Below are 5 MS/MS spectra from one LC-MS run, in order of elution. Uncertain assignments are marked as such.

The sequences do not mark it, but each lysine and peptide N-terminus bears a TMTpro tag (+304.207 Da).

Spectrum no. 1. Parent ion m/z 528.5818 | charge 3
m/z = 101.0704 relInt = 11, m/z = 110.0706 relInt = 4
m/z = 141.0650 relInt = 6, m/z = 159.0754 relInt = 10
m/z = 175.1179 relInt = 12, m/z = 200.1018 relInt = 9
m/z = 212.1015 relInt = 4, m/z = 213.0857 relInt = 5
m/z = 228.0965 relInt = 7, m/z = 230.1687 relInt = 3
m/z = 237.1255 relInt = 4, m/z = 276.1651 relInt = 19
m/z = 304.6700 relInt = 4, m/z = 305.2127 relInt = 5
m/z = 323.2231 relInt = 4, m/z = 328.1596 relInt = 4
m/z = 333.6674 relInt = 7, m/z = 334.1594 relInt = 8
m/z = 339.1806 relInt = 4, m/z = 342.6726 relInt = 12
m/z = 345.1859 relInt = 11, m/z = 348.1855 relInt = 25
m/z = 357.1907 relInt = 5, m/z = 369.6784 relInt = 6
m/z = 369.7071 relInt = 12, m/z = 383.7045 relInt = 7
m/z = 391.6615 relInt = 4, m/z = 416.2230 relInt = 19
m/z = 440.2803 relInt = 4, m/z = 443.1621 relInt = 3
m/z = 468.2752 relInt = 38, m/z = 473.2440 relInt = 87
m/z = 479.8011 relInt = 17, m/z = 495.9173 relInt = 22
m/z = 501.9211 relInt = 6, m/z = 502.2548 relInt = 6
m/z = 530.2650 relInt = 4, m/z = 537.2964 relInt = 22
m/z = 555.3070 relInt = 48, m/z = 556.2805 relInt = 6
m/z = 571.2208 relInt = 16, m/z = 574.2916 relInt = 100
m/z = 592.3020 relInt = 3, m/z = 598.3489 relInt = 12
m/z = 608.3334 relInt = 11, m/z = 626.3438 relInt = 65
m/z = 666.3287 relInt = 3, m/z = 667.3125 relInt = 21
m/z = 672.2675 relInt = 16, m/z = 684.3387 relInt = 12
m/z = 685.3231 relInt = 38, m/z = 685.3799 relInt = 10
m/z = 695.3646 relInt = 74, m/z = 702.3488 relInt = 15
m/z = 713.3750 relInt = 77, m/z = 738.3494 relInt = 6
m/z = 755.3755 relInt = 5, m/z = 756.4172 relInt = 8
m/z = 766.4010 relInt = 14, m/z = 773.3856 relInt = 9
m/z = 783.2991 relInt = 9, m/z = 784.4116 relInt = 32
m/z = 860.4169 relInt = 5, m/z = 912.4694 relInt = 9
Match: YSASAQTGAS[Phospho]TR (95%)
Modifications: phosphorylation on S10 | Precursor mass error: -4.9 ppm | Intensity explained: 77% | Precursor neutral mass: 1582.724 Da | Residues the ladder does not order: G8-A9
Peak labels:
y6-H3PO4+	574.29
y5-H3PO4+	473.24
b4+	713.38
b4-H2O+	695.36
b3+	626.34
b2+	555.31
b1+	468.28
b5+	784.41
precursor-H3PO4+++	495.92
b2-H2O+	537.30
y2+	276.17
y4-H3PO4+	416.22
y5+	571.22
y6+	672.27
y7-H3PO4+	702.35
b5-H2O+	766.40
y1+	175.12
a3+	598.35
y3-H3PO4+	345.19
b3-H2O+	608.33
Q immonium	101.07
int. SA	159.08
a4+	685.38
y8-H3PO4+	773.39
int. AQ	200.10
y7-NH3+	783.30
b6+	912.47
a5+	756.42
int. SA-H2O	141.07
y9-H3PO4+	860.42
whole tag	305.21
y5-H3PO4++	237.13
a1+	440.28
y7-H2O++	391.66
y3+	443.16

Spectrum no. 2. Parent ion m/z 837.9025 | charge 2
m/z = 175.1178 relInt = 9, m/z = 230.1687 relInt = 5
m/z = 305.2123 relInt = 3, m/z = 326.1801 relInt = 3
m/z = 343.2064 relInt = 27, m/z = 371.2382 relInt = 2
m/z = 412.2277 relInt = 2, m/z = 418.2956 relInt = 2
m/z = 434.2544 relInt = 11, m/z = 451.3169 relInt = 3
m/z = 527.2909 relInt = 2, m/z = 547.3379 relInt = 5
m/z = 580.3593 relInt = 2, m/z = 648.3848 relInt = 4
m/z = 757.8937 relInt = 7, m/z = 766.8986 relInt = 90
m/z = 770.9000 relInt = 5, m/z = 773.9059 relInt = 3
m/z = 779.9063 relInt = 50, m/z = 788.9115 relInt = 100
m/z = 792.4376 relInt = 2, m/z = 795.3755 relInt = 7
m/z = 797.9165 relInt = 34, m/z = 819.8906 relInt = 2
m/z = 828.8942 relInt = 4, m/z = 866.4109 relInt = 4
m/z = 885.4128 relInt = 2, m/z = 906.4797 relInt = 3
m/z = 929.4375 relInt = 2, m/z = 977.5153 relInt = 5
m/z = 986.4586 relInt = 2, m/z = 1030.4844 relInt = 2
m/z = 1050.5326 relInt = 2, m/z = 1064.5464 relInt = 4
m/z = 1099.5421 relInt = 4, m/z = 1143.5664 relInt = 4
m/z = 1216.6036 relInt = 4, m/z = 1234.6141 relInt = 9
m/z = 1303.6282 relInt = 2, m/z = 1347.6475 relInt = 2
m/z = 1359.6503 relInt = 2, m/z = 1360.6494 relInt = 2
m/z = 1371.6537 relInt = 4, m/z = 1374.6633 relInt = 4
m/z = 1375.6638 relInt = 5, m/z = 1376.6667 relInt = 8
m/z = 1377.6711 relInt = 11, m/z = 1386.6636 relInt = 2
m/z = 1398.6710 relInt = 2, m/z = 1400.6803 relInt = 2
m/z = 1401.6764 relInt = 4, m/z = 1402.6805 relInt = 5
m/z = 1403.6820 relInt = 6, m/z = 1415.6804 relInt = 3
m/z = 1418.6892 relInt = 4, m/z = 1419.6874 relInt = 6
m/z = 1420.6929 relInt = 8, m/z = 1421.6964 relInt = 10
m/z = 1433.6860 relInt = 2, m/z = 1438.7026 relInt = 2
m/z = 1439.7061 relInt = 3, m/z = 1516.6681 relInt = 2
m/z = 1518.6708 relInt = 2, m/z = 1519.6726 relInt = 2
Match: ELTGSNASTS[Phospho]PAR (98%)
Modifications: phosphorylation on S10 | Precursor mass error: -2.5 ppm | Intensity explained: 37% | Precursor neutral mass: 1673.790 Da | Residues the ladder does not order: G4-S5, T9-S10, P11-A12
Peak labels:
precursor-H3PO4++	788.91
y3+	343.21
b1+	434.25
b10-H3PO4+	1234.61
y1+	175.12
b2+	547.34
b7+	977.52
b8+	1064.55
precursor-H2O++	828.89
b3+	648.38
y12-H3PO4+	1143.57
b6+	906.48
whole tag	305.21
y3-NH3+	326.18
y4-H3PO4+	412.23
y11-H3PO4+	1030.48
b5+	792.44
y10-H3PO4+	929.44

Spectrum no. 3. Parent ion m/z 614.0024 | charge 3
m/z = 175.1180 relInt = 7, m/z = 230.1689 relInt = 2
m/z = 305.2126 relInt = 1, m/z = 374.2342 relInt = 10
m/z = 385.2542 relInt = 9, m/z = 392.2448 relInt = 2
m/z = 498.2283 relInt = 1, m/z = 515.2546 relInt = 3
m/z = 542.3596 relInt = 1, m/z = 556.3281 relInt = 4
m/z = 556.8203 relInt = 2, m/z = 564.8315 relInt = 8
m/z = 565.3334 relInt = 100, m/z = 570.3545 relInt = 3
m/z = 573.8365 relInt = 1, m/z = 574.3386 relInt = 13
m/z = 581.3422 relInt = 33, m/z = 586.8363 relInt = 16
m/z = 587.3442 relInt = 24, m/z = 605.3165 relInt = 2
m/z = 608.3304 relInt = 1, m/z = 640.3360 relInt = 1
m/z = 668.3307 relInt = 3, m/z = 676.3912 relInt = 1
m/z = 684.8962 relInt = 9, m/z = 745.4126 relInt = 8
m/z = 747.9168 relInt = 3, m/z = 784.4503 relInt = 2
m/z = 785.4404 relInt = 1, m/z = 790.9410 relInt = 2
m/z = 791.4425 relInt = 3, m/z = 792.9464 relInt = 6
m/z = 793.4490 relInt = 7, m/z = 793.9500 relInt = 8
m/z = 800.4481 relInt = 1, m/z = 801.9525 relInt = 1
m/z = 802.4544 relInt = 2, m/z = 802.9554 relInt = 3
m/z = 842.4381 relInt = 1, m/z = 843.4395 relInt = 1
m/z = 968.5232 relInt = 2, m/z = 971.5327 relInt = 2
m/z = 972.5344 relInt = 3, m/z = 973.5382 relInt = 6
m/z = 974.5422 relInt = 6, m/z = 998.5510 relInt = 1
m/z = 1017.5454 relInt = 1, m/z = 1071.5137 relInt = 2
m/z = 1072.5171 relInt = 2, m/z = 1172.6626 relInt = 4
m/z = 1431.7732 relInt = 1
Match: S[Phospho]PVPQKPQDR (65%)
Precursor neutral mass: 1838.985 Da
Peak labels:
precursor-H3PO4+++	581.34
y7++	586.84
y9++	684.90
y1+	175.12
y7+	1172.66
y4+	515.25
b3+	668.33
b3-H3PO4+	570.35
b9-H3PO4++	784.45
a3+	640.34
precursor-NH3+++	608.33
whole tag	305.21
y4-NH3+	498.23
int. PQKPQD	998.55

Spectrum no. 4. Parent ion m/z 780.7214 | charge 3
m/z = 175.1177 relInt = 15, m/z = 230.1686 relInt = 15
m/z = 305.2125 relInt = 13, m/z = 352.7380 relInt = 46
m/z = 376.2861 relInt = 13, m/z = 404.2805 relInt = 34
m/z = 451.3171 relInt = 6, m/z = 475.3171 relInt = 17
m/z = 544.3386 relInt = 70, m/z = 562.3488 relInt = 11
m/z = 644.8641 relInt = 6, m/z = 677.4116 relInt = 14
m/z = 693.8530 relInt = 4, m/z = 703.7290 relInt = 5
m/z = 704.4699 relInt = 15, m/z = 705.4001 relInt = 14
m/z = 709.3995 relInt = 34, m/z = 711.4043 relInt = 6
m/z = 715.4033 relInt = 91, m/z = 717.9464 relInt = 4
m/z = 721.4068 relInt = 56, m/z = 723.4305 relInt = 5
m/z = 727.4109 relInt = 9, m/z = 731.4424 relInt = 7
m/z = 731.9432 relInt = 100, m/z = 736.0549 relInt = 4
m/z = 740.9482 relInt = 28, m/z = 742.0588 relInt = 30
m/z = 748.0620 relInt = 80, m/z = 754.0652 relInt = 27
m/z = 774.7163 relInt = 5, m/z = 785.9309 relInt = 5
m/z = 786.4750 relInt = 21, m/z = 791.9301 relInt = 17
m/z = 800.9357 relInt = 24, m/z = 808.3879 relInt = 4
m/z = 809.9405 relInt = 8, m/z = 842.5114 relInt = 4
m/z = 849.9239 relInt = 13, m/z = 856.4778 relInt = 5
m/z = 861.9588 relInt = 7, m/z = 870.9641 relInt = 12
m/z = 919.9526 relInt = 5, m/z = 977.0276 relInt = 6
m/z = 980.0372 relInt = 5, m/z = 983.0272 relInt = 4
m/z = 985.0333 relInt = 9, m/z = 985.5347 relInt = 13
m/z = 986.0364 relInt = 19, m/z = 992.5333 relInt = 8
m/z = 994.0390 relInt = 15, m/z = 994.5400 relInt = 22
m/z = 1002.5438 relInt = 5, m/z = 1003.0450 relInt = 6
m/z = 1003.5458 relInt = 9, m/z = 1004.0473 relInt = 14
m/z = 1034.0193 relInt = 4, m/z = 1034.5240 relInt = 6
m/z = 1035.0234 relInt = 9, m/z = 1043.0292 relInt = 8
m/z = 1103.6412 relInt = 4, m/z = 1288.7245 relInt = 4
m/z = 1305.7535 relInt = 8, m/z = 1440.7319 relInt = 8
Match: VAS[Phospho]PSQGQVGSSS[Phospho]PKR (65%); or VAS[Phospho]PSQGQVGS[Phospho]SSPKR (15%); or VAS[Phospho]PSQGQVGSS[Phospho]SPKR (10%)
The site of the modification is ambiguous.
Precursor neutral mass: 2339.142 Da
Peak labels under the best match:
precursor-H3PO4+++	748.06
b3-H3PO4+	544.34
y3++	352.74
b1+	404.28
y13-H3PO4++	800.94
b2+	475.32
y1+	175.12
y3+	704.47
a1+	376.29
whole tag	305.21
y13++	849.92
b15-H3PO4++ isotope	1035.02
y10-H3PO4++	644.86
b15-H3PO4++	1034.52
precursor-H2O+++	774.72
b6-H3PO4+	856.48
y15-H3PO4++	919.95
y10-H3PO4+	1288.72
y8-H3PO4+	1103.64
y10++	693.85
b5-H2O+	808.39

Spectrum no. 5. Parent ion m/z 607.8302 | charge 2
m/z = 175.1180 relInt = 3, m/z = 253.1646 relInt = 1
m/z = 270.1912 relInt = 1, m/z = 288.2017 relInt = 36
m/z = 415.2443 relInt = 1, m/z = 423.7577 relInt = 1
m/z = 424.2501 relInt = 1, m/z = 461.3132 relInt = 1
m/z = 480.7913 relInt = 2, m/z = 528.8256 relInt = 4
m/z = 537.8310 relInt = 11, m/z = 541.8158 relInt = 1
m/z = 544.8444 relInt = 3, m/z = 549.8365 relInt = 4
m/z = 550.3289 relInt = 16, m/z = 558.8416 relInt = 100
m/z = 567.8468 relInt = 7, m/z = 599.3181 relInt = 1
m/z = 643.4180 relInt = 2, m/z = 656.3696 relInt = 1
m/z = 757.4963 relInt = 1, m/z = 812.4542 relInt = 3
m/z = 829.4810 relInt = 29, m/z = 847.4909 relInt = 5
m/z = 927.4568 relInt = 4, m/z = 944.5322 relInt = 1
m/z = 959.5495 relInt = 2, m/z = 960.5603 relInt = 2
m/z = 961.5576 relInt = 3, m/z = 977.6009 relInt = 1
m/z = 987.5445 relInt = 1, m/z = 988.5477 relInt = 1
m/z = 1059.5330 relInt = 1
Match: RLS[Phospho]ADLR (45%); or RLS[Phospho]ADIR (45%)
Leucine and isoleucine cannot be told apart here.
Precursor neutral mass: 1213.646 Da
Peak labels under the best match:
precursor-H3PO4++	558.84
y2+	288.20
b5-H3PO4+	829.48
b5+	927.46
y1+	175.12
b3-H3PO4+	643.42
b1+	461.31
y6-H3PO4+	656.37
precursor-NH3++	599.32
b5-H3PO4++	415.24
y2-H2O+	270.19

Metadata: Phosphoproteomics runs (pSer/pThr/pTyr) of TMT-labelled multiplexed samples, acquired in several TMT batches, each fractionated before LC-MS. Experimental condition: fraction: 5. Proteolysis was carried out with trypsin. Precursors were fragmented using HCD.